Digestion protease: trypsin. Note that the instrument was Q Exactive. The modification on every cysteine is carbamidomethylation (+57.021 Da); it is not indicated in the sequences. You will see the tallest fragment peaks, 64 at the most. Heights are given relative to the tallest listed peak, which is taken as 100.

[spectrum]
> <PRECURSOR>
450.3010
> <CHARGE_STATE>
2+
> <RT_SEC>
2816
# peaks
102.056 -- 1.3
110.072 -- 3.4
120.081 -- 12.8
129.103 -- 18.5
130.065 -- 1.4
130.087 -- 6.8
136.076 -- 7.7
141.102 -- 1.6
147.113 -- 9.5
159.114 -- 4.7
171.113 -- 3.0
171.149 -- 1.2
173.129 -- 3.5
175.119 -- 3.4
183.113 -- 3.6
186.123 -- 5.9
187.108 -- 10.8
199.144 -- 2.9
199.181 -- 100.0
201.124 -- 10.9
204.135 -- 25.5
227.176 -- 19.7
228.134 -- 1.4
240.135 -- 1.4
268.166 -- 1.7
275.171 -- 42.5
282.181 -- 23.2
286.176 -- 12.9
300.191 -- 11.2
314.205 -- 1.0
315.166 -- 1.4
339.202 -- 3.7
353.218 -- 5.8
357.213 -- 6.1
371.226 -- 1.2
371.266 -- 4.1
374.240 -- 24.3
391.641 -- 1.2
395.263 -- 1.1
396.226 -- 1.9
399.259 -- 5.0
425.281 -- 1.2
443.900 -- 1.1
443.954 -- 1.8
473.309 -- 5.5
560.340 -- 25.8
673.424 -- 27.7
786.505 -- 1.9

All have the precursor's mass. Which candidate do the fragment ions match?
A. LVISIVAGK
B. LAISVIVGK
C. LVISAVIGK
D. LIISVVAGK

Final answer: D, LIISVVAGK.

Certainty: firm
What each peak is: 129.103 is y1-18; 130.087 is y1-17; 147.113 is y1; 171.113 is internal VA; 171.149 is internal VV-28; 173.129 is internal IS-28; 183.113 is internal IS-18; 186.123 is y2-18; 187.108 is y2-17; 199.144 is internal VV; 199.181 is a2; 201.124 is internal IS; 204.135 is y2; 227.176 is b2; 228.134 is internal VAG; 268.166 is internal SVV-18; 275.171 is y3; 282.181 is internal ISV-18; 286.176 is internal SVV; 300.191 is internal ISV; 314.205 is internal IIS; 357.213 is y4-17; 374.240 is y4; 399.259 is internal ISVV; 473.309 is y5; 560.340 is y6; 673.424 is y7; 786.505 is y8